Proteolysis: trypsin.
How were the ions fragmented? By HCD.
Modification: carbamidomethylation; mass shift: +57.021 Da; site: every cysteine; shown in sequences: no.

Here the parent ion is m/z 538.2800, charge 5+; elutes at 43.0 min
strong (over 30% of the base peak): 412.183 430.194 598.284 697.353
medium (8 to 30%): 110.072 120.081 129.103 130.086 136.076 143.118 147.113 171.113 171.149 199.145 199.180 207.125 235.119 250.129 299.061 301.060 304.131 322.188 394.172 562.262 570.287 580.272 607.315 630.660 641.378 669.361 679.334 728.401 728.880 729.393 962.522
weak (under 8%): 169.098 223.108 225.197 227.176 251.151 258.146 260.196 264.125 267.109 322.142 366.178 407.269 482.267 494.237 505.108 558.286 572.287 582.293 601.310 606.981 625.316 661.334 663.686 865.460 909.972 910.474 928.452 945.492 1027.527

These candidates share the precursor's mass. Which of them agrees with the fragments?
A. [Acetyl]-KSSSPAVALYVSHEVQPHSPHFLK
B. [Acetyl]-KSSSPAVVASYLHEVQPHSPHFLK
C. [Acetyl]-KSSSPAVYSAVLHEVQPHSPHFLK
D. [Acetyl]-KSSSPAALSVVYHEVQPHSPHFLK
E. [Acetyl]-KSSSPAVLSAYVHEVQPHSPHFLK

Candidate B, [Acetyl]-KSSSPAVVASYLHEVQPHSPHFLK. Count the b and y ions that match: 10 for A, 14 for B, 10 for C, 9 for D and 10 for E.

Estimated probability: 0.90
Interpreted peaks:
147.113: y1
260.196: y2
407.269: y3
641.378: y5
728.401: y6
865.460: y7
962.522: y8
909.972: y15(2+)
606.981: y15(3+)
945.492: y16(2+)
630.660: y16(3+)
663.686: y17(3+)
171.113: b1
258.146: b2
129.103: y1-H2O
130.086: y1-NH3
582.293: b6-H2O
143.118: a1
304.131: internal ASY-H2O
322.142: internal ASY
366.178: internal HEV
494.237: internal HEVQ
110.072: imm. H
120.081: imm. F
136.076: imm. Y
607.315: y15(3+)+i
910.474: y15(2+)+i